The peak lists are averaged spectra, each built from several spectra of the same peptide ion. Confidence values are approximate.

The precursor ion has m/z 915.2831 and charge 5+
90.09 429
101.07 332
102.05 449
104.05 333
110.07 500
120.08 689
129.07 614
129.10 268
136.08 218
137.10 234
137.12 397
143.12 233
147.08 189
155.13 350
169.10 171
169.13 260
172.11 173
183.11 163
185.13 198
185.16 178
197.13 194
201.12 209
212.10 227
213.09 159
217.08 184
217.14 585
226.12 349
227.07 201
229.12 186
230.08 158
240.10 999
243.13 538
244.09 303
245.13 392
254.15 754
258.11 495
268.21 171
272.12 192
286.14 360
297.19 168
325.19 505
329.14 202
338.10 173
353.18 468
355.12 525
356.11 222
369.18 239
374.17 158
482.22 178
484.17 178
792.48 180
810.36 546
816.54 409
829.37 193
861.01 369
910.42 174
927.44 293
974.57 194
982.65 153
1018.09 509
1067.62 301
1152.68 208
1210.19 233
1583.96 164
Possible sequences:
1. EQLEDNVVLGTLM[Oxidation]LEQDEVDGLVSGAVHTTANTIRPPLQLIK | 60%
2. other | 40%
Peak identities: b2-H2O (240.10) | b7-H2O (810.36) | imm(H) (110.07) | b2 (258.11) | b3-H2O (353.18) | a1 (102.05) | internal DGL (286.14) | imm(M) (104.05) | imm(Q) (101.07) | b8 (927.44) | y1-H2O (129.10) | internal DNV (329.14) | internal VDG (272.12) | b4-H2O (482.22) | b8-NH3 (910.42)

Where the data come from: Source organism: Escherichia coli. Ions fragmented via HCD.